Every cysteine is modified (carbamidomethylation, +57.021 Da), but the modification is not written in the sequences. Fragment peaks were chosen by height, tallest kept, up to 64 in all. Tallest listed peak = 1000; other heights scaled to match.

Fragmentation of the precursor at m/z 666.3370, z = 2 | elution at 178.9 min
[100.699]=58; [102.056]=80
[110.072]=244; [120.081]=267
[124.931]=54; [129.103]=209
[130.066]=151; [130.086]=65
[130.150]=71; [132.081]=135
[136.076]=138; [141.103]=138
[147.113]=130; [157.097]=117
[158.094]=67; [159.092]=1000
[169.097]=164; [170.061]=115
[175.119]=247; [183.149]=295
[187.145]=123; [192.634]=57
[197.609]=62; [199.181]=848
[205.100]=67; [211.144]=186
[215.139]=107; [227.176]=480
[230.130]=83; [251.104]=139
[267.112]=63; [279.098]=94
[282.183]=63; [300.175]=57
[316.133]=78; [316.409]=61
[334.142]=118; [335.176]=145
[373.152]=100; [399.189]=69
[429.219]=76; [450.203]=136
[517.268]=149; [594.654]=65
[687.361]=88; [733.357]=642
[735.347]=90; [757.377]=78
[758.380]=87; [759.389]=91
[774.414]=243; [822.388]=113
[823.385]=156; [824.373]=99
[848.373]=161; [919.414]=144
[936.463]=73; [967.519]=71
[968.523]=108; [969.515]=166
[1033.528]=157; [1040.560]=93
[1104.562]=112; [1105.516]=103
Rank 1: LLWADPSVDGMK - 99%
Mods: none
Molecular formula: C60H94N14O18S
Precursor error: +0.2 ppm
Explained intensity: 42%
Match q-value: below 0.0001
From protein: serine-type D-Ala-D-Ala carboxypeptidase (L490_5024, A0ABR4RFS0)
Taxon: Bordetella bronchiseptica
Peak assignments: 147.11 -> y1, 335.18 -> y3, 450.20 -> y4, 733.36 -> y7, 848.37 -> y8, 919.41 -> y9, 1105.52 -> y10, 227.18 -> b2, 129.10 -> y1-H2O, 130.09 -> y1-NH3, 199.18 -> a2, 373.15 -> WAD internal, 399.19 -> DPSV internal, 159.09 -> immonium W

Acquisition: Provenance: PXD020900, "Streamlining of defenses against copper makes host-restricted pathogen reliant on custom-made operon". The sample originates from Bordetella bronchiseptica. Recorded for this sample: material: cells; medium: Stainer-Scholte medium. Proteins were subjected to digestion with trypsin. Run on Q Exactive.